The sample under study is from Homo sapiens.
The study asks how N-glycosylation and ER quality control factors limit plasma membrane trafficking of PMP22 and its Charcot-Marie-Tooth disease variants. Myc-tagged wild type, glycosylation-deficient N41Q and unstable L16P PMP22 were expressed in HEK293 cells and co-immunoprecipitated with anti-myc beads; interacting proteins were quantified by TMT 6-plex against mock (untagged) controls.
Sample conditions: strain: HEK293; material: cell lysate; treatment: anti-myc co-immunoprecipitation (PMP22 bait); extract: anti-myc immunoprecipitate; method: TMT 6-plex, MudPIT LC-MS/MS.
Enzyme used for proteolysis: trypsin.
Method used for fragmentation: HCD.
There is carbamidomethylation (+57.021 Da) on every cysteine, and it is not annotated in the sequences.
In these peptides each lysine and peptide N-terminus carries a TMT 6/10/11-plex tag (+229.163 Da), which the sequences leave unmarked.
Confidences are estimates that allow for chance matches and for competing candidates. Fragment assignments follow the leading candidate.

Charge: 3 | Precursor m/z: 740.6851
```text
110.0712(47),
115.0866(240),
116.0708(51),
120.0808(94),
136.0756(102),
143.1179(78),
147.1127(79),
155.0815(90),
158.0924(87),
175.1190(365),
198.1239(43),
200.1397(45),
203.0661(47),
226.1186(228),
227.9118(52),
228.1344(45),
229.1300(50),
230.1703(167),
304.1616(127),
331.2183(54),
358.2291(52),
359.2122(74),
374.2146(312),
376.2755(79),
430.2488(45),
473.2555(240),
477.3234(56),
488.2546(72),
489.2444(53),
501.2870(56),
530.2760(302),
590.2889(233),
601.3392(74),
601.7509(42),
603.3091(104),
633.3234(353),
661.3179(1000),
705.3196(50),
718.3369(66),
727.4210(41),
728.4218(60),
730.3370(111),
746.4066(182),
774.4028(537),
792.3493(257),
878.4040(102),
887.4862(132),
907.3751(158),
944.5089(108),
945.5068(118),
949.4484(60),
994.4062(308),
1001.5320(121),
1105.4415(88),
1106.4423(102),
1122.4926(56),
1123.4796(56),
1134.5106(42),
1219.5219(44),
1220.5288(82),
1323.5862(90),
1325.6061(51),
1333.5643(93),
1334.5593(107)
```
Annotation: 661.32 (b(5)) | 774.40 (b(6)) | 175.12 (y(1)) | 633.32 (a(5)) | 374.21 (y(3)) | 994.41 (y(9)) | 530.28 (b(4)) | 792.35 (y(7)) | 473.26 (b(3)) | 590.29 (y(5)) | 226.12 (int(PQ)) | 746.41 (a(6)) | 230.17 (intact tag) | 907.38 (y(8)) | 887.49 (b(7)) | 1001.53 (b(9)) | 945.51 (b(8) isotope) | 944.51 (b(8)) | 1334.56 (y(13) isotope) | 1106.44 (y(10)-NH3 isotope) | 1333.56 (y(13)) | 155.08 (int(GP)) | 1105.44 (y(10)-NH3) | 158.09 (y(1)-NH3) | 489.24 (y(4)) | 358.23 (b(2)) | 705.32 (y(6)) | 203.07 (int(SD)) | 228.13 (int(LGG)) | 1219.52 (y(11)) | 198.12 (int(PQ-CO)) | 601.75 (y(11)-NH3 2+)
Candidate peptides:
  GADGMILGGPQSDSDTDAQR	99%
Chemical formula: C86[13C]4H147N26[15N]O36S; Precursor error: +0.3 ppm; Intensity explained: 72%; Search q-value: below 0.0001; Protein match: ATPase family gene 2 protein homolog A (AFG2A, Q8NB90); Protein's organism: Homo sapiens; Stretches of unproven order: G1-A2, P10-Q11, A18-Q19